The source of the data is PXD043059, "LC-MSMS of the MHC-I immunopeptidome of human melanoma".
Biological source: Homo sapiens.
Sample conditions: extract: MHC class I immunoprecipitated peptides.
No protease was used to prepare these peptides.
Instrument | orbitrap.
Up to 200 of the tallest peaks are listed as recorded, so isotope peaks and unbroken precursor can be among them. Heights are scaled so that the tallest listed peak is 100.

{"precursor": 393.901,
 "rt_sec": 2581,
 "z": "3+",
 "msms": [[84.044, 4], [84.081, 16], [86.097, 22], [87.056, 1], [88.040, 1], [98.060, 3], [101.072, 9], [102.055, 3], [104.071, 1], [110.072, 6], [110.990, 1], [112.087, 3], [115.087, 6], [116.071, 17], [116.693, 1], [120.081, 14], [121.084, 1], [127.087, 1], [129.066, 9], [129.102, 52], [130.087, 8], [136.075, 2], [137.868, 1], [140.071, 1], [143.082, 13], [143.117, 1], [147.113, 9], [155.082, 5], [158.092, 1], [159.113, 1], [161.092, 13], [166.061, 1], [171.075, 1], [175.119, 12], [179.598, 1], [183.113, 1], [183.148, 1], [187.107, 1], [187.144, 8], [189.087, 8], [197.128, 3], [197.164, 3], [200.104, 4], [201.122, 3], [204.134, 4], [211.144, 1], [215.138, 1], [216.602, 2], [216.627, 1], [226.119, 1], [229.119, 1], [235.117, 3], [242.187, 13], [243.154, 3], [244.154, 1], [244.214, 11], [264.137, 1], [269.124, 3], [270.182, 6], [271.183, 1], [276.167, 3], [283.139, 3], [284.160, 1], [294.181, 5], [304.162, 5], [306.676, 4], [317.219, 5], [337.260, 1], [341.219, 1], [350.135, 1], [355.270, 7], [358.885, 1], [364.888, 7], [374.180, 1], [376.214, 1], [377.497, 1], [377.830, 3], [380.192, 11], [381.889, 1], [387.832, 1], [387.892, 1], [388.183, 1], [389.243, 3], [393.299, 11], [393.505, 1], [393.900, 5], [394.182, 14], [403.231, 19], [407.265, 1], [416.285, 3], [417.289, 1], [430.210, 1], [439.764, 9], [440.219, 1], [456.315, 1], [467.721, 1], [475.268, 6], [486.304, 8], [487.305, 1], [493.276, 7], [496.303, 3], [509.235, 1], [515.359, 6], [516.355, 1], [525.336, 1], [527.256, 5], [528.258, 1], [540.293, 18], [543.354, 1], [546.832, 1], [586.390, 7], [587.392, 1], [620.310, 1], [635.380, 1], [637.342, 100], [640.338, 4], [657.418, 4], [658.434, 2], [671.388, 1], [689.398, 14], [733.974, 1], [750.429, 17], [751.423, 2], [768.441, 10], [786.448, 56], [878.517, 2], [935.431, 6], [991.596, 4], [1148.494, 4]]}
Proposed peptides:
  STLKIPHVER	0.99
PTMs: none | Theoretical neutral mass: 1178.6772 Da | Intensity explained: 39% | Bonds covered: 9 of 9 | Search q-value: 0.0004 | Source protein: Lysine-specific demethylase 5B (KDM5B, Q9UGL1) | Observed mass: 1178.681 Da
Labelled peaks: 84.044 is imm E-H2O, 84.081 is imm K-NH3, 86.097 is imm L/I, 102.055 is imm E, 110.072 is imm H, 112.087 is imm R-NH3, 158.092 is y1-NH3, 161.092 is a2, 171.075 is b2-H2O, 175.119 is y1, 189.087 is b2, 284.160 is b3-H2O, 304.162 is y2, 355.270 is internal LKI, 364.888 is y9(3+), 387.892 is prec-H2O(3+), 393.900 is prec(3+), 403.231 is y3, 439.764 is y7(2+), 496.303 is y8(2+), 515.359 is a5, 525.336 is b5-H2O, 540.293 is y4, 543.354 is b5, 546.832 is y9(2+), 620.310 is y5-NH3, 637.342 is y5, 750.429 is y6, 878.517 is y7, 991.596 is y8